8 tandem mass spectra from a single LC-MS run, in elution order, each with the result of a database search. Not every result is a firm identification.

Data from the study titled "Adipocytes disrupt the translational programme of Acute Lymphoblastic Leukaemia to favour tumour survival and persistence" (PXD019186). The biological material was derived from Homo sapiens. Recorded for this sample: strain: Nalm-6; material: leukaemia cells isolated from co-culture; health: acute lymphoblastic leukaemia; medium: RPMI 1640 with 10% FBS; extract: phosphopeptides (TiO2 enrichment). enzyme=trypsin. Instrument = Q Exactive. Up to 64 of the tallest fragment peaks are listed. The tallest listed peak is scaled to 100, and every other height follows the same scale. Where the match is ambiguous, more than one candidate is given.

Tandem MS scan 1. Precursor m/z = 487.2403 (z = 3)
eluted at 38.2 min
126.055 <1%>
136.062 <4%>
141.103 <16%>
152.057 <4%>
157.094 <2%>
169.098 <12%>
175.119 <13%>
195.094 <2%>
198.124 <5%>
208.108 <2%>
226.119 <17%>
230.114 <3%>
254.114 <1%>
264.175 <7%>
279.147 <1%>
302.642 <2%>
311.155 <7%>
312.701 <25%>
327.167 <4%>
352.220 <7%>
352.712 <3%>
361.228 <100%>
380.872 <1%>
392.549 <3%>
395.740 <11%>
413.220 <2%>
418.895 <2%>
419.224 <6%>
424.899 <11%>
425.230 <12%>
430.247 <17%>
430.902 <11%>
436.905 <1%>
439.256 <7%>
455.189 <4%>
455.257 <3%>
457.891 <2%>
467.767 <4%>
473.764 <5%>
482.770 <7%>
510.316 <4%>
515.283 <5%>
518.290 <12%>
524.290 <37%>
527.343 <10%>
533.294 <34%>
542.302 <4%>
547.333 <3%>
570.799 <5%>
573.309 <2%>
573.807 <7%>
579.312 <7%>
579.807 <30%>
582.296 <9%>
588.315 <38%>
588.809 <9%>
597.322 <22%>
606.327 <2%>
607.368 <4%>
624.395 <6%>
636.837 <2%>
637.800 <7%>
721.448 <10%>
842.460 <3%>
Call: APQTSSS[+79.9663]PPPVRR [highly likely]
Protein: Serine/arginine repetitive matrix protein 1 (SRRM1, Q8IYB3)
Interpreted peaks:
126.055 <1%> <unassigned>
136.062 <4%> <unassigned>
141.103 <16%> <a2>
152.057 <4%> <unassigned>
157.094 <2%> <unassigned>
169.098 <12%> <b2>
175.119 <13%> <y1>
195.094 <2%> <unassigned>
198.124 <5%> <internal PQ-CO>
208.108 <2%> <unassigned>
226.119 <17%> <internal PQ>
230.114 <3%> <internal QT>
254.114 <1%> <unassigned>
264.175 <7%> <y4^2>
279.147 <1%> <b3-H2O>
302.642 <2%> <unassigned>
311.155 <7%> <unassigned>
312.701 <25%> <y5^2>
327.167 <4%> <internal PQT>
352.220 <7%> <unassigned>
352.712 <3%> <y6-NH3^2>
361.228 <100%> <y6^2>
380.872 <1%> <unassigned>
392.549 <3%> <unassigned>
395.740 <11%> <y7-H3PO4^2>
413.220 <2%> <unassigned>
418.895 <2%> <unassigned>
419.224 <6%> <unassigned>
424.899 <11%> <unassigned>
425.230 <12%> <unassigned>
430.247 <17%> <unassigned>
430.902 <11%> <unassigned>
436.905 <1%> <unassigned>
439.256 <7%> <y8-H3PO4^2>
455.189 <4%> <unassigned>
455.257 <3%> <unassigned>
457.891 <2%> <unassigned>
467.767 <4%> <unassigned>
473.764 <5%> <unassigned>
482.770 <7%> <y9-H3PO4^2>
510.316 <4%> <y4-NH3>
515.283 <5%> <unassigned>
518.290 <12%> <unassigned>
524.290 <37%> <unassigned>
527.343 <10%> <y4>
533.294 <34%> <y10-H3PO4^2>
542.302 <4%> <unassigned>
547.333 <3%> <internal PPPVR>
570.799 <5%> <unassigned>
573.309 <2%> <unassigned>
573.807 <7%> <unassigned>
579.312 <7%> <unassigned>
579.807 <30%> <unassigned>
582.296 <9%> <unassigned>
588.315 <38%> <unassigned>
588.809 <9%> <unassigned>
597.322 <22%> <y11-H3PO4^2>
606.327 <2%> <unassigned>
607.368 <4%> <y5-NH3>
624.395 <6%> <y5>
636.837 <2%> <unassigned>
637.800 <7%> <y11-NH3^2>
721.448 <10%> <y6>
842.460 <3%> <unassigned>

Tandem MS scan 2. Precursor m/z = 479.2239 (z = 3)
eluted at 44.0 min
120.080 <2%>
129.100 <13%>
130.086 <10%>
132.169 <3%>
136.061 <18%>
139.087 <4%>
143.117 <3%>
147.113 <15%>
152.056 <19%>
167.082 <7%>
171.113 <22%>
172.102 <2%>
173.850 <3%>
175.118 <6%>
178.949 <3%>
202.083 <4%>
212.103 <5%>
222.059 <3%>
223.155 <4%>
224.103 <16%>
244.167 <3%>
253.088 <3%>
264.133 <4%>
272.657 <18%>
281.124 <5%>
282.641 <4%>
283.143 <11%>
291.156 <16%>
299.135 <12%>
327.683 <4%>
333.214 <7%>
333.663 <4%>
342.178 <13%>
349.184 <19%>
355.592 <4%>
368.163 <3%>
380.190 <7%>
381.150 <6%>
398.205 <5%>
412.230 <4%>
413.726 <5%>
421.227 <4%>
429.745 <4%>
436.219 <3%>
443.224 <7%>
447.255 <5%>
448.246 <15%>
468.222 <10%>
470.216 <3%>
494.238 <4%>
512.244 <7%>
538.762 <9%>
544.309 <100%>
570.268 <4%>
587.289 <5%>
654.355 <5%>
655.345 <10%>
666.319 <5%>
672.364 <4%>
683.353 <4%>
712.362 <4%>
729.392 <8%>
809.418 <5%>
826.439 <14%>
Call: LGASNS[+79.9663]PGQPNSVK [highly likely] or LGAS[+79.9663]NSPGQPNSVK [less likely]
Same sequence; the site is what is uncertain.
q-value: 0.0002
Protein: RNA-binding protein 25 (RBM25, P49756)
Interpreted peaks (top candidate):
120.080 <2%> <unassigned>
129.100 <13%> <y1-H2O>
130.086 <10%> <y1-NH3>
132.169 <3%> <unassigned>
136.061 <18%> <unassigned>
139.087 <4%> <unassigned>
143.117 <3%> <a2>
147.113 <15%> <y1>
152.056 <19%> <unassigned>
167.082 <7%> <unassigned>
171.113 <22%> <b2>
172.102 <2%> <unassigned>
173.850 <3%> <unassigned>
175.118 <6%> <unassigned>
178.949 <3%> <unassigned>
202.083 <4%> <internal SN>
212.103 <5%> <internal PN>
222.059 <3%> <unassigned>
223.155 <4%> <unassigned>
224.103 <16%> <unassigned>
244.167 <3%> <unassigned>
253.088 <3%> <unassigned>
264.133 <4%> <unassigned>
272.657 <18%> <y5^2>
281.124 <5%> <internal PNS-H2O>
282.641 <4%> <unassigned>
283.143 <11%> <unassigned>
291.156 <16%> <unassigned>
299.135 <12%> <internal PNS>
327.683 <4%> <y6-H2O^2>
333.214 <7%> <y3>
333.663 <4%> <unassigned>
342.178 <13%> <unassigned>
349.184 <19%> <unassigned>
355.592 <4%> <unassigned>
368.163 <3%> <unassigned>
380.190 <7%> <internal PGQP>
381.150 <6%> <unassigned>
398.205 <5%> <internal PNSV>
412.230 <4%> <unassigned>
413.726 <5%> <y8^2>
421.227 <4%> <unassigned>
429.745 <4%> <unassigned>
436.219 <3%> <unassigned>
443.224 <7%> <b5>
447.255 <5%> <y4>
448.246 <15%> <unassigned>
468.222 <10%> <unassigned>
470.216 <3%> <unassigned>
494.238 <4%> <internal PGQPN>
512.244 <7%> <b6-H3PO4>
538.762 <9%> <unassigned>
544.309 <100%> <y5>
570.268 <4%> <unassigned>
587.289 <5%> <unassigned>
654.355 <5%> <y6-H2O>
655.345 <10%> <y6-NH3>
666.319 <5%> <b8-H3PO4>
672.364 <4%> <y6>
683.353 <4%> <unassigned>
712.362 <4%> <y7-NH3>
729.392 <8%> <y7>
809.418 <5%> <y8-NH3>
826.439 <14%> <y8>

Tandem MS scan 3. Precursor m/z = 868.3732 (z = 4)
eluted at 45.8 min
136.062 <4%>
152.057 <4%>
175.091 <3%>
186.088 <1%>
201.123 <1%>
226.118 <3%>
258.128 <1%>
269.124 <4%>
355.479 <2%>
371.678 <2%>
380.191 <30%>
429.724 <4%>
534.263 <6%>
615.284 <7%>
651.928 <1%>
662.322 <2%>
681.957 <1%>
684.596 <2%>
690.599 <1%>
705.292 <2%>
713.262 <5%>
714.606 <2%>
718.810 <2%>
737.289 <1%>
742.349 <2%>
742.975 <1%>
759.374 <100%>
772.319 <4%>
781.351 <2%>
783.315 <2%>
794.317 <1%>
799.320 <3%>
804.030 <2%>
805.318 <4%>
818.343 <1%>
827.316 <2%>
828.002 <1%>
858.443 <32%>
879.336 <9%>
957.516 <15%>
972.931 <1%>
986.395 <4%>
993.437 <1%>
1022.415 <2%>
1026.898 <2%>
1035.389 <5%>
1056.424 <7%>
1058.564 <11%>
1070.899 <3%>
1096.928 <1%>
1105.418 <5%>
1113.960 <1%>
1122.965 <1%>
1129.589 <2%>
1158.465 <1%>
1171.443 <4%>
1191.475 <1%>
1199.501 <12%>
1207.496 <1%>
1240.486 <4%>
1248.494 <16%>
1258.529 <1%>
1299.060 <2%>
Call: SSSQRS[+79.9663]PS[+79.9663]PGPNHTSNSSNASNATVVPQNSSAR [less likely] or S[+79.9663]SSQRSPS[+79.9663]PGPNHTSNSSNASNATVVPQNSSAR [less likely] or SS[+79.9663]SQRSPS[+79.9663]PGPNHTSNSSNASNATVVPQNSSAR [less likely] or SSS[+79.9663]QRSPS[+79.9663]PGPNHTSNSSNASNATVVPQNSSAR [less likely]
Same sequence; the site is what is uncertain.
Interpreted peaks (top candidate):
136.062 <4%> <unassigned>
152.057 <4%> <unassigned>
175.091 <3%> <unassigned>
186.088 <1%> <internal NA>
201.123 <1%> <internal TV>
226.118 <3%> <internal PQ>
258.128 <1%> <unassigned>
269.124 <4%> <internal GPN>
355.479 <2%> <unassigned>
371.678 <2%> <y7-NH3^2>
380.191 <30%> <y7^2>
429.724 <4%> <y8^2>
534.263 <6%> <y5>
615.284 <7%> <b6-H3PO4>
651.928 <1%> <unassigned>
662.322 <2%> <y6>
681.957 <1%> <unassigned>
684.596 <2%> <unassigned>
690.599 <1%> <b19^3>
705.292 <2%> <unassigned>
713.262 <5%> <b6>
714.606 <2%> <unassigned>
718.810 <2%> <unassigned>
737.289 <1%> <unassigned>
742.349 <2%> <y7-NH3>
742.975 <1%> <unassigned>
759.374 <100%> <y7>
772.319 <4%> <unassigned>
781.351 <2%> <unassigned>
783.315 <2%> <unassigned>
794.317 <1%> <unassigned>
799.320 <3%> <unassigned>
804.030 <2%> <unassigned>
805.318 <4%> <unassigned>
818.343 <1%> <unassigned>
827.316 <2%> <unassigned>
828.002 <1%> <unassigned>
858.443 <32%> <y8>
879.336 <9%> <b8-H3PO4>
957.516 <15%> <y9>
972.931 <1%> <unassigned>
986.395 <4%> <b19-H3PO4^2>
993.437 <1%> <unassigned>
1022.415 <2%> <unassigned>
1026.898 <2%> <unassigned>
1035.389 <5%> <b19^2>
1056.424 <7%> <unassigned>
1058.564 <11%> <y10>
1070.899 <3%> <b20^2>
1096.928 <1%> <unassigned>
1105.418 <5%> <b21-H2O^2>
1113.960 <1%> <unassigned>
1122.965 <1%> <unassigned>
1129.589 <2%> <y11>
1158.465 <1%> <unassigned>
1171.443 <4%> <b22^2>
1191.475 <1%> <unassigned>
1199.501 <12%> <unassigned>
1207.496 <1%> <unassigned>
1240.486 <4%> <unassigned>
1248.494 <16%> <unassigned>
1258.529 <1%> <unassigned>
1299.060 <2%> <unassigned>

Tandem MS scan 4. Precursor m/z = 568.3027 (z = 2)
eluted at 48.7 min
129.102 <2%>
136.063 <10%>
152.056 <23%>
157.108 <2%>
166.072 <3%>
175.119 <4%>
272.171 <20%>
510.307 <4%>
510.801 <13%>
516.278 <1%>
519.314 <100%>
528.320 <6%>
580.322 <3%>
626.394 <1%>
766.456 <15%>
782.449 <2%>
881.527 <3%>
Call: RVVLASAS[+79.9663]PR [highly likely]
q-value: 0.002
Protein: Probable bifunctional dTTP/UTP pyrophosphatase/methyltransferase protein (ASMTL, O95671)
Interpreted peaks:
129.102 <2%> <unassigned>
136.063 <10%> <unassigned>
152.056 <23%> <unassigned>
157.108 <2%> <y1-H2O>
166.072 <3%> <unassigned>
175.119 <4%> <y1>
272.171 <20%> <y2>
510.307 <4%> <unassigned>
510.801 <13%> <unassigned>
516.278 <1%> <unassigned>
519.314 <100%> <precursor-H3PO4^2>
528.320 <6%> <unassigned>
580.322 <3%> <unassigned>
626.394 <1%> <b6>
766.456 <15%> <b8-H3PO4>
782.449 <2%> <y8-H3PO4>
881.527 <3%> <y9-H3PO4>

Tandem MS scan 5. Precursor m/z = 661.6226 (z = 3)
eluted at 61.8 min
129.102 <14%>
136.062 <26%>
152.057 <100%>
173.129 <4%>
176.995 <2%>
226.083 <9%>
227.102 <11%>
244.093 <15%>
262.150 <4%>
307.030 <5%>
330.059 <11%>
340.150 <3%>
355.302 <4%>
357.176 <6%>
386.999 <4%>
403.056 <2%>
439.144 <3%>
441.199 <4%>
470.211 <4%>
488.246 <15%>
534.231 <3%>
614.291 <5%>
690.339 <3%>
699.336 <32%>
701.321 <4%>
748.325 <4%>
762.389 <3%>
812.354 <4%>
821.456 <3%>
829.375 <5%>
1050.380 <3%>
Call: QDIMPEVDKQSGS[+79.9663]PESR [highly likely]
Protein: Nuclear receptor coactivator 7 (NCOA7, Q8NI08)
Interpreted peaks:
129.102 <14%> <unassigned>
136.062 <26%> <unassigned>
152.057 <100%> <unassigned>
173.129 <4%> <unassigned>
176.995 <2%> <unassigned>
226.083 <9%> <b2-H2O>
227.102 <11%> <unassigned>
244.093 <15%> <b2>
262.150 <4%> <y2>
307.030 <5%> <unassigned>
330.059 <11%> <unassigned>
340.150 <3%> <b3-NH3>
355.302 <4%> <unassigned>
357.176 <6%> <b3>
386.999 <4%> <unassigned>
403.056 <2%> <unassigned>
439.144 <3%> <unassigned>
441.199 <4%> <internal PEVD>
470.211 <4%> <b4-H2O>
488.246 <15%> <y4>
534.231 <3%> <unassigned>
614.291 <5%> <y6-H3PO4>
690.339 <3%> <unassigned>
699.336 <32%> <unassigned>
701.321 <4%> <y7-H3PO4>
748.325 <4%> <unassigned>
762.389 <3%> <unassigned>
812.354 <4%> <unassigned>
821.456 <3%> <unassigned>
829.375 <5%> <y8-H3PO4>
1050.380 <3%> <unassigned>

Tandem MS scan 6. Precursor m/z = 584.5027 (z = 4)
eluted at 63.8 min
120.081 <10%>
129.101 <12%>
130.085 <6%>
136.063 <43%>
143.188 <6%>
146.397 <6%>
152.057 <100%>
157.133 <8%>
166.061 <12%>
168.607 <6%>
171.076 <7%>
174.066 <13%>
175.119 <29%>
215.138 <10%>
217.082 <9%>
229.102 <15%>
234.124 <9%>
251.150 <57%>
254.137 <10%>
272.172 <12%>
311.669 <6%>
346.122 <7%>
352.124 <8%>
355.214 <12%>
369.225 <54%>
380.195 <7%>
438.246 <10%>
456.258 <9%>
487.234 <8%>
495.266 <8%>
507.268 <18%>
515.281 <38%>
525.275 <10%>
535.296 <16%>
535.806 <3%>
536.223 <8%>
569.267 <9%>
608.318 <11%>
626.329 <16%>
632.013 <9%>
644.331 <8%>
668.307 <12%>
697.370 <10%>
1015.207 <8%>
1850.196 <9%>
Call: LHDFLAHSSEESEETSS[+79.9663]PPR [about even] or LHDFLAHSSEES[+79.9663]EETSSPPR [less likely] or LHDFLAHSS[+79.9663]EESEETSSPPR [less likely] or LHDFLAHS[+79.9663]SEESEETSSPPR [less likely]
Same sequence; the site is what is uncertain.
Protein: Transcriptional regulator ATRX (ATRX, P46100)
Interpreted peaks (top candidate):
120.081 <10%> <immonium F>
129.101 <12%> <unassigned>
130.085 <6%> <unassigned>
136.063 <43%> <unassigned>
143.188 <6%> <unassigned>
146.397 <6%> <unassigned>
152.057 <100%> <unassigned>
157.133 <8%> <unassigned>
166.061 <12%> <unassigned>
168.607 <6%> <unassigned>
171.076 <7%> <unassigned>
174.066 <13%> <unassigned>
175.119 <29%> <y1>
215.138 <10%> <unassigned>
217.082 <9%> <unassigned>
229.102 <15%> <unassigned>
234.124 <9%> <unassigned>
251.150 <57%> <b2>
254.137 <10%> <unassigned>
272.172 <12%> <y2>
311.669 <6%> <unassigned>
346.122 <7%> <internal SEE>
352.124 <8%> <unassigned>
355.214 <12%> <unassigned>
369.225 <54%> <y3>
380.195 <7%> <unassigned>
438.246 <10%> <y4-H3PO4>
456.258 <9%> <unassigned>
487.234 <8%> <unassigned>
495.266 <8%> <unassigned>
507.268 <18%> <unassigned>
515.281 <38%> <unassigned>
525.275 <10%> <y5-H3PO4>
535.296 <16%> <unassigned>
535.806 <3%> <unassigned>
536.223 <8%> <y4>
569.267 <9%> <b10^2>
608.318 <11%> <b5-H2O>
626.329 <16%> <b5>
632.013 <9%> <unassigned>
644.331 <8%> <unassigned>
668.307 <12%> <b12-H2O^2>
697.370 <10%> <b6>
1015.207 <8%> <unassigned>
1850.196 <9%> <unassigned>

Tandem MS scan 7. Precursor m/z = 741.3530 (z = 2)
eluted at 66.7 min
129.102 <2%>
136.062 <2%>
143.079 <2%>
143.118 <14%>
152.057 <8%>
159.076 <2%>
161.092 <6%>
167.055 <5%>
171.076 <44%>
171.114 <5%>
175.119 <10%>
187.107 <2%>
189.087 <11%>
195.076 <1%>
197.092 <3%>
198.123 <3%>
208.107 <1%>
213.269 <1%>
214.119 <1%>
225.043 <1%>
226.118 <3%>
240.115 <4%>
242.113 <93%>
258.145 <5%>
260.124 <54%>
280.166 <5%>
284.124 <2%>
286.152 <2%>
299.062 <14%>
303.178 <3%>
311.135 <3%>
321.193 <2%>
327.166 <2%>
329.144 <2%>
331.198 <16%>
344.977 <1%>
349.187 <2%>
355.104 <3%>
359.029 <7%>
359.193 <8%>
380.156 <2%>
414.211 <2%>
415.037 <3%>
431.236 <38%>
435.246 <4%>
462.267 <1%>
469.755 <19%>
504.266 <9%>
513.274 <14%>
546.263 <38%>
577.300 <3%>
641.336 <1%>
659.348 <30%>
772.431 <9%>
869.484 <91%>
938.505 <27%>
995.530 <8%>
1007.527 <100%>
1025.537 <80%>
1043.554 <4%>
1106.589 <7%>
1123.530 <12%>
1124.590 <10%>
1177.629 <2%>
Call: TSAVSS[+79.9663]PLLDQQR [almost certain]
Protein: Zinc finger CCCH domain-containing protein 13 (ZC3H13, Q5T200)
Interpreted peaks:
129.102 <2%> <unassigned>
136.062 <2%> <unassigned>
143.079 <2%> <unassigned>
143.118 <14%> <internal AV-CO>
152.057 <8%> <unassigned>
159.076 <2%> <internal SA>
161.092 <6%> <a2>
167.055 <5%> <unassigned>
171.076 <44%> <b2-H2O>
171.114 <5%> <internal AV>
175.119 <10%> <y1>
187.107 <2%> <internal VS>
189.087 <11%> <b2>
195.076 <1%> <unassigned>
197.092 <3%> <unassigned>
198.123 <3%> <unassigned>
208.107 <1%> <unassigned>
213.269 <1%> <unassigned>
214.119 <1%> <unassigned>
225.043 <1%> <unassigned>
226.118 <3%> <unassigned>
240.115 <4%> <unassigned>
242.113 <93%> <b3-H2O>
258.145 <5%> <internal SAV>
260.124 <54%> <b3>
280.166 <5%> <unassigned>
284.124 <2%> <unassigned>
286.152 <2%> <y2-NH3>
299.062 <14%> <unassigned>
303.178 <3%> <y2>
311.135 <3%> <unassigned>
321.193 <2%> <unassigned>
327.166 <2%> <unassigned>
329.144 <2%> <unassigned>
331.198 <16%> <a4>
344.977 <1%> <unassigned>
349.187 <2%> <unassigned>
355.104 <3%> <unassigned>
359.029 <7%> <unassigned>
359.193 <8%> <b4>
380.156 <2%> <unassigned>
414.211 <2%> <y3-NH3>
415.037 <3%> <unassigned>
431.236 <38%> <y3>
435.246 <4%> <y7^2>
462.267 <1%> <unassigned>
469.755 <19%> <y8-H3PO4^2>
504.266 <9%> <unassigned>
513.274 <14%> <y9-H3PO4^2>
546.263 <38%> <y4>
577.300 <3%> <unassigned>
641.336 <1%> <y5-H2O>
659.348 <30%> <y5>
772.431 <9%> <y6>
869.484 <91%> <y7>
938.505 <27%> <y8-H3PO4>
995.530 <8%> <unassigned>
1007.527 <100%> <unassigned>
1025.537 <80%> <y9-H3PO4>
1043.554 <4%> <unassigned>
1106.589 <7%> <unassigned>
1123.530 <12%> <unassigned>
1124.590 <10%> <unassigned>
1177.629 <2%> <unassigned>

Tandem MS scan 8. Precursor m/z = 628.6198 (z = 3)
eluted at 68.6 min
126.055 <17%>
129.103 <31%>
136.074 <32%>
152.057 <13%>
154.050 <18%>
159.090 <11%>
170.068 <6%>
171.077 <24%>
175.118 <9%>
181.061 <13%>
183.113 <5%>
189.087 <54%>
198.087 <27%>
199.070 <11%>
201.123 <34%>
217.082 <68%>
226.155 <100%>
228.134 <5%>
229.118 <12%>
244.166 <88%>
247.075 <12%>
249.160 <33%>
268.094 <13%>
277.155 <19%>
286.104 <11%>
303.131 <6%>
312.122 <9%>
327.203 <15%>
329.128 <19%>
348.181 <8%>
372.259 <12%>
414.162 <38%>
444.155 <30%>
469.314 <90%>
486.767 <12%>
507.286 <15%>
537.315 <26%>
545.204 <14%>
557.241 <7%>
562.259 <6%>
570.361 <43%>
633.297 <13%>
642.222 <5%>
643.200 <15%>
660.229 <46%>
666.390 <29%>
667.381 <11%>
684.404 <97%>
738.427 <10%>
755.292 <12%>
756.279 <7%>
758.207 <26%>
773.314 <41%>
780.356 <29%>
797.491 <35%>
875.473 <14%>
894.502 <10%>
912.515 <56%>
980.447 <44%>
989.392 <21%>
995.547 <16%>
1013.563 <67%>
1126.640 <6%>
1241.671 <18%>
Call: SES[+79.9663]QMDITDINTPKPK [more likely than not] or S[+79.9663]ESQMDITDINTPKPK [less likely]
Same sequence; the site is what is uncertain.
Protein: Neprilysin (MME, P08473)
Interpreted peaks (top candidate):
126.055 <17%> <unassigned>
129.103 <31%> <y1-H2O>
136.074 <32%> <unassigned>
152.057 <13%> <unassigned>
154.050 <18%> <unassigned>
159.090 <11%> <unassigned>
170.068 <6%> <unassigned>
171.077 <24%> <unassigned>
175.118 <9%> <unassigned>
181.061 <13%> <unassigned>
183.113 <5%> <unassigned>
189.087 <54%> <a2>
198.087 <27%> <unassigned>
199.070 <11%> <b2-H2O>
201.123 <34%> <internal DI-CO>
217.082 <68%> <b2>
226.155 <100%> <y2-H2O>
228.134 <5%> <internal IN>
229.118 <12%> <internal DI>
244.166 <88%> <y2>
247.075 <12%> <internal MD>
249.160 <33%> <unassigned>
268.094 <13%> <unassigned>
277.155 <19%> <unassigned>
286.104 <11%> <b3-H3PO4>
303.131 <6%> <unassigned>
312.122 <9%> <unassigned>
327.203 <15%> <internal TPK>
329.128 <19%> <unassigned>
348.181 <8%> <unassigned>
372.259 <12%> <y3>
414.162 <38%> <b4-H3PO4>
444.155 <30%> <unassigned>
469.314 <90%> <y4>
486.767 <12%> <unassigned>
507.286 <15%> <y9^2>
537.315 <26%> <unassigned>
545.204 <14%> <b5-H3PO4>
557.241 <7%> <unassigned>
562.259 <6%> <unassigned>
570.361 <43%> <y5>
633.297 <13%> <unassigned>
642.222 <5%> <unassigned>
643.200 <15%> <unassigned>
660.229 <46%> <b6-H3PO4>
666.390 <29%> <y6-H2O>
667.381 <11%> <y6-NH3>
684.404 <97%> <y6>
738.427 <10%> <unassigned>
755.292 <12%> <unassigned>
756.279 <7%> <unassigned>
758.207 <26%> <b6>
773.314 <41%> <b7-H3PO4>
780.356 <29%> <unassigned>
797.491 <35%> <y7>
875.473 <14%> <unassigned>
894.502 <10%> <y8-H2O>
912.515 <56%> <y8>
980.447 <44%> <unassigned>
989.392 <21%> <b9-H3PO4>
995.547 <16%> <y9-H2O>
1013.563 <67%> <y9>
1126.640 <6%> <y10>
1241.671 <18%> <y11>